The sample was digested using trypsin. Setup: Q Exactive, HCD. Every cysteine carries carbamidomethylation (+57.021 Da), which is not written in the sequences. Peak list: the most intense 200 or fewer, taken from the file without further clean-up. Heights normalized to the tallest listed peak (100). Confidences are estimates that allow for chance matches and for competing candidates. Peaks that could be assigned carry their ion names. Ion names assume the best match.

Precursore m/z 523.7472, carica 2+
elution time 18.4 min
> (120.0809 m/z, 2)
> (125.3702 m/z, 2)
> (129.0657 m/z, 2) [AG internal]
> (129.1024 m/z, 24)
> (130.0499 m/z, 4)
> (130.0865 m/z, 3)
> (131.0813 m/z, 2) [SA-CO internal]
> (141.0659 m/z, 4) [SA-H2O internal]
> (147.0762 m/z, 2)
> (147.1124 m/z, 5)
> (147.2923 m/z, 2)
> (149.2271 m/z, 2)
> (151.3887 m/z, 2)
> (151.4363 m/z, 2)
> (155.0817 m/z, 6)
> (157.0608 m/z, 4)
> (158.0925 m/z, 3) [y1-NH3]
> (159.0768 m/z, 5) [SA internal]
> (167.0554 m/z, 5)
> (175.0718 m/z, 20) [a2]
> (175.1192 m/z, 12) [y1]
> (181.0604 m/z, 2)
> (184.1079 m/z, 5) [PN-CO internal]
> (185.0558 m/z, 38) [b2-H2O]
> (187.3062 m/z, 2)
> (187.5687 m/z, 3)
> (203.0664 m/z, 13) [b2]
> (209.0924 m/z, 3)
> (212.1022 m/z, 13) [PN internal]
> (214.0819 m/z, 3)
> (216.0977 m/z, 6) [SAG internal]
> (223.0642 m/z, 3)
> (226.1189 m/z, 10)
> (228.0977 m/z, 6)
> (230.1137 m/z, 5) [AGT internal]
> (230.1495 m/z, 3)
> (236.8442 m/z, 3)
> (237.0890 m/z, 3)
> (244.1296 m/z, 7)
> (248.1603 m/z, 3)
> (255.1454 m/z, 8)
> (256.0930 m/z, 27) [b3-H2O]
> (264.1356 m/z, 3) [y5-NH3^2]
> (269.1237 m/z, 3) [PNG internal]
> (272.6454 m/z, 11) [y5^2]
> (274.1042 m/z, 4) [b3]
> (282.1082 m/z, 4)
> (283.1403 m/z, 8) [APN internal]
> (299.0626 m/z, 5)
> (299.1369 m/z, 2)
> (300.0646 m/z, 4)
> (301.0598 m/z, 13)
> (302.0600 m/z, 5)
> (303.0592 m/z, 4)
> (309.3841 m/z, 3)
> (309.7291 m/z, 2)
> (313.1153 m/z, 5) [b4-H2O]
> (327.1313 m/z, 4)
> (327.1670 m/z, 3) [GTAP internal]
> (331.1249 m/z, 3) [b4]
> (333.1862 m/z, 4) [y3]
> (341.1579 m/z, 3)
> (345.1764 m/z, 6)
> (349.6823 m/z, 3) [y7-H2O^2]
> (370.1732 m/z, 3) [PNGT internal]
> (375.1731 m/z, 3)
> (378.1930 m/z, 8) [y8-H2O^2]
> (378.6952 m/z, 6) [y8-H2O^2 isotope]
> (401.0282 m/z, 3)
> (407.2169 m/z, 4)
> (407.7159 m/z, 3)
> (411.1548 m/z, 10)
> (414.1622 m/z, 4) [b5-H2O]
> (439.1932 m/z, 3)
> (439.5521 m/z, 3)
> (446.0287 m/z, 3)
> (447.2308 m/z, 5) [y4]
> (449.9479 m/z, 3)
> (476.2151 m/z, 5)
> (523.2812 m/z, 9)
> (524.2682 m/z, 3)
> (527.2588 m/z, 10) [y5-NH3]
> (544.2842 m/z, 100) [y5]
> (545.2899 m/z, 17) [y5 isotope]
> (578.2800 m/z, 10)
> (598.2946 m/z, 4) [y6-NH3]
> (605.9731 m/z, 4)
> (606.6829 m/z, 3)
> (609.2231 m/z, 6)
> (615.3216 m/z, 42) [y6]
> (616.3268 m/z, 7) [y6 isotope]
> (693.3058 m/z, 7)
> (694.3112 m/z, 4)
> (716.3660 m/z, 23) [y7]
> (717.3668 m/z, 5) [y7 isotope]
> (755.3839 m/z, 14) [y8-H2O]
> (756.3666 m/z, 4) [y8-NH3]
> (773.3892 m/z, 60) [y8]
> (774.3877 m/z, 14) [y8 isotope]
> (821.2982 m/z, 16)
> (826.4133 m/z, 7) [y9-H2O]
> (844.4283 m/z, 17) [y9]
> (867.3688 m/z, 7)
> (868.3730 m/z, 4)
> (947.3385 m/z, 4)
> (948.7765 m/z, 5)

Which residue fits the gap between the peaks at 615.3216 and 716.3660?
The difference is 101.0444, which corresponds to threonine (T), residue mass 101.0477.

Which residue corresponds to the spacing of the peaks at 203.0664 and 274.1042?
The spacing of 71.0378 matches alanine (A), whose residue mass is 71.0371.

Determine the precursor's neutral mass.
Mass (neutral) 1045.480 Da, computed as (m/z − 1.00728) × 2.

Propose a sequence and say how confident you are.
DSAGTAPNGTR 0.99

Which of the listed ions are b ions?
b2, b3 and b4.

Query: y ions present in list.
y1, y3, y4, y5, y6, y7, y8 and y9.